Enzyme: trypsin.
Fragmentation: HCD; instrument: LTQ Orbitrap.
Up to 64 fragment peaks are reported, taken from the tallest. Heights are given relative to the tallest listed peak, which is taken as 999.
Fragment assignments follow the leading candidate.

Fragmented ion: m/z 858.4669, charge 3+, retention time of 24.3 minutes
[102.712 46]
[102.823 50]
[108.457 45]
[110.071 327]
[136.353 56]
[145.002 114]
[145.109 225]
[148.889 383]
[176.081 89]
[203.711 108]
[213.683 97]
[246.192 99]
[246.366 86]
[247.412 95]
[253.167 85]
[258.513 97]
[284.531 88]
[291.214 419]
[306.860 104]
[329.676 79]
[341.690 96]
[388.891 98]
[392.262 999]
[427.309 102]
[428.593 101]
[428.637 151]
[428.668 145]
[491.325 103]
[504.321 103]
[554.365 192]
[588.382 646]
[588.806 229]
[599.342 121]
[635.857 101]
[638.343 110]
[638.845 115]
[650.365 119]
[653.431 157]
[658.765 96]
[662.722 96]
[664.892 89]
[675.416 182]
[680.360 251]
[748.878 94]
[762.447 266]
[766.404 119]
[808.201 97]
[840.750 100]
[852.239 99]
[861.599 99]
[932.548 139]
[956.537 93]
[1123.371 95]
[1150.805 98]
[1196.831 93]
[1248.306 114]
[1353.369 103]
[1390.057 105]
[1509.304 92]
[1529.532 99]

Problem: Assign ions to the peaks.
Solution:
110.071 imm(H)
145.109 cleaved tag
291.214 y1
392.262 y2
491.325 y3
554.365 b2
588.382 y4
588.806 b7++
599.342 y10++
638.343 b8++
638.845 b8++ 13C
653.431 b3
675.416 y5
748.878 b10-NH3++
762.447 y6
932.548 y8

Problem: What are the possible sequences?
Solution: [iTRAQ4plex]-HK[iTRAQ4plex]VYAC[Carbamidomethyl]EVTHQGLSSPVTK[iTRAQ4plex]
Estimated confidence: firm